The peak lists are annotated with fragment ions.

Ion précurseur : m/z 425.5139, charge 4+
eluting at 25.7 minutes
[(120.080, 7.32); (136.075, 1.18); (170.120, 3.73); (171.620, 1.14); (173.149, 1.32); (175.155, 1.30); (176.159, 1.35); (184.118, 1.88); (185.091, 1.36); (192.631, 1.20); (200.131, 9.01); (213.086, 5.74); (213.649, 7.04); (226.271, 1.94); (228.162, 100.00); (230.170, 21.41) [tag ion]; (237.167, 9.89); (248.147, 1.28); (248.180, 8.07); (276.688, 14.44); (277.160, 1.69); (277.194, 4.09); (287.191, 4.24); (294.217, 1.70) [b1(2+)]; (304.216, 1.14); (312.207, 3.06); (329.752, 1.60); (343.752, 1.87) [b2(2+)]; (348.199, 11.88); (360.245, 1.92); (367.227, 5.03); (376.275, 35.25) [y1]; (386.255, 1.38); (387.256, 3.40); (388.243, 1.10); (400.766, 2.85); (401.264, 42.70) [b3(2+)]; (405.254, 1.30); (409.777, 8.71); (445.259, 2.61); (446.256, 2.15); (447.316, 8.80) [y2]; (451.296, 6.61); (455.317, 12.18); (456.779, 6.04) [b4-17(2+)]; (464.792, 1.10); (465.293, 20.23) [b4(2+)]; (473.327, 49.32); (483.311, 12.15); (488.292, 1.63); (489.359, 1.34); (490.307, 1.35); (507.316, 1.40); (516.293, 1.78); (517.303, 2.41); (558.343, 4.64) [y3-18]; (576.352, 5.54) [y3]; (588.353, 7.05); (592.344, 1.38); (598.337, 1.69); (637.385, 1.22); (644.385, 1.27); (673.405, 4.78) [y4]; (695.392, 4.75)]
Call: [+229.1629]-K[+229.1629]VDQPPEAK[+229.1629] - 0.99
Mass error: -1.2 ppm | Matched intensity: 31% | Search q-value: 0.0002 | Protein match: Heat shock protein 105 kDa (HSPH1, Q92598) | Organism: Homo sapiens | Neutral mass: 1698.026 Da | Order taken from the database: none

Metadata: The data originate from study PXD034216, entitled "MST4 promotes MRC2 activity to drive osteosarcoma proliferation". Source species: Homo sapiens. The protease here was trypsin. Acquisition details: instrument Orbitrap Fusion, fragmentation HCD.